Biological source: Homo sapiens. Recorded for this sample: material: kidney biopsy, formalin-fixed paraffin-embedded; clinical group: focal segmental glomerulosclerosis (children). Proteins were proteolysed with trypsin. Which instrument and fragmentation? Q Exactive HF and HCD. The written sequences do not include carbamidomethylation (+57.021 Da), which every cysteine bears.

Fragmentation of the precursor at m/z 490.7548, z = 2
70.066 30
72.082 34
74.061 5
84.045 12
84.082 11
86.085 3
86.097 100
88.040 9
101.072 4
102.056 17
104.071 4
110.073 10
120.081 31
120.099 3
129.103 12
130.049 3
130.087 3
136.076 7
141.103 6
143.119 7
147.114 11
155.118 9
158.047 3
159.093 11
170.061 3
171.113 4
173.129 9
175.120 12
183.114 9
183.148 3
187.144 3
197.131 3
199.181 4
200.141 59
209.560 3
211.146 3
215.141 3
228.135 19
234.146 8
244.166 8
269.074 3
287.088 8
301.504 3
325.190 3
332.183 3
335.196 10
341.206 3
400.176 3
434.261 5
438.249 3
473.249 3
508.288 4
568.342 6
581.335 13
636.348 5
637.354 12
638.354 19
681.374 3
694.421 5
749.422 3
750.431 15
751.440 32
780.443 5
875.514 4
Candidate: [Formyl]-EELFVTSK - 75% / something unlisted - 25%
Measured neutral mass: 979.495 Da
Marked peaks: 147.114 (y1+); 234.146 (y2+); 335.196 (y3+); 434.261 (y4+); 581.335 (y5+); 694.421 (y6+); 158.047 (b1+); 287.088 (b2+); 400.176 (b3+); 129.103 (y1-H2O+); 130.087 (y1-NH3+); 269.074 (b2-H2O+); 130.049 (a1+); 72.082 (imm V); 74.061 (imm T); 84.045 (imm E-H2O); 84.082 (imm K-NH3); 86.097 (imm L/I); 102.056 (imm E); 120.081 (imm F)